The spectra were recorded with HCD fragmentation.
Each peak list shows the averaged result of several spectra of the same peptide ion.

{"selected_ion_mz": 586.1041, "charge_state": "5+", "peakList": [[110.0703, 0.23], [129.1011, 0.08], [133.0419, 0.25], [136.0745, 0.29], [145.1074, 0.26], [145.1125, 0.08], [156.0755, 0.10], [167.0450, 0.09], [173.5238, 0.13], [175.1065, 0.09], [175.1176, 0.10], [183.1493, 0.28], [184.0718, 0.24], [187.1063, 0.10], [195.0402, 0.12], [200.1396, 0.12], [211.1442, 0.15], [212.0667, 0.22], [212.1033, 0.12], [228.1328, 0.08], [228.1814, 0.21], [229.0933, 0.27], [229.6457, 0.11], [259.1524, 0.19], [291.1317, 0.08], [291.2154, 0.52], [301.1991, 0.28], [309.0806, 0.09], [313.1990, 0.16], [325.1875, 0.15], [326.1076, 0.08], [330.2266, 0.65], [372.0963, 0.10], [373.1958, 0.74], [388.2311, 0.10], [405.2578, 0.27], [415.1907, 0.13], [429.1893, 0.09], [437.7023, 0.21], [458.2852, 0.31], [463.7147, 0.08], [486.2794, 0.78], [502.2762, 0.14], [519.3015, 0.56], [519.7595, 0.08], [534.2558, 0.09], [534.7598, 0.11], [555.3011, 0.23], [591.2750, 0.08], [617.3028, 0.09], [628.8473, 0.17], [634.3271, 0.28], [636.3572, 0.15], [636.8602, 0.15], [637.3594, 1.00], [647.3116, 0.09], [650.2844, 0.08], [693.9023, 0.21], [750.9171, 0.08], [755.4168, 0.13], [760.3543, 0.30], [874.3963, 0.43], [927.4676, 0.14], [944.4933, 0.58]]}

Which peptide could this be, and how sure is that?
1. [+144.1021]-NNIC[+57.0215]NNPLNNNNIGK[+144.1021]PNVDNNK[+144.1021]: 0.99

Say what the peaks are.
133.04 immonium C(cam), 145.11 whole tag, 183.15 internal PL-CO, 200.14 internal NI-CO, 211.14 internal PL, 212.10 internal NP, 228.13 internal NI, 229.09 internal NN, 259.15 b1, 291.22 y1, 325.19 internal NPL, 330.23 internal GK[+144.1021], 373.20 b2, 388.23 y2-NH3, 405.26 y2, 458.29 a3, 486.28 b3, 502.28 y3-NH3, 519.30 y3, 617.30 y4-NH3, 628.85 y9-NH3++, 634.33 y4, 637.36 y9++, 693.90 y10++, 750.92 y11++, 760.35 b5, 874.40 b6, 927.47 y7-NH3, 944.49 y7